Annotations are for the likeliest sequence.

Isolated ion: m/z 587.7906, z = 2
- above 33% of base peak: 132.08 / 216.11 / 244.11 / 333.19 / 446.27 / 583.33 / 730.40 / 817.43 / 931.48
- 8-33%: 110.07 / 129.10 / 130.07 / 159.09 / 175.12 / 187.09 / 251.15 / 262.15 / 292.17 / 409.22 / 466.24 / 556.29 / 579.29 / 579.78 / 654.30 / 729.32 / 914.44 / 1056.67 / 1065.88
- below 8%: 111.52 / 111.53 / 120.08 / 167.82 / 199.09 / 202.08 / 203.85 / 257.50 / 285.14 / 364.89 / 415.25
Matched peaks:
175.12: y1
262.15: y2
333.19: y3
446.27: y4
583.33: y5
292.17: y5++
730.40: y6
817.43: y7
409.22: y7++
931.48: y8
466.24: y8++
244.11: b2
729.32: b6
914.44: y8-NH3
216.11: a2
202.08: NS internal
251.15: HI internal
285.14: FH internal
110.07: H immonium
120.08: F immonium
159.09: W immonium
Sequence: GWNSFHIASR (99%)
Molecular formula: C53H75N17O14; Precursor error: -1.1 ppm; Bonds covered: 8 of 9; Protein match: Ankyrin repeat domain-containing protein 16 (ANKRD16, Q6P6B7); Residues: 137-146; Taxon: Homo sapiens; Measured neutral mass: 1173.567 Da; Residues whose order the peaks leave open: G1-W2

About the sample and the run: The biological material was derived from Homo sapiens. Fragmentation mode: HCD.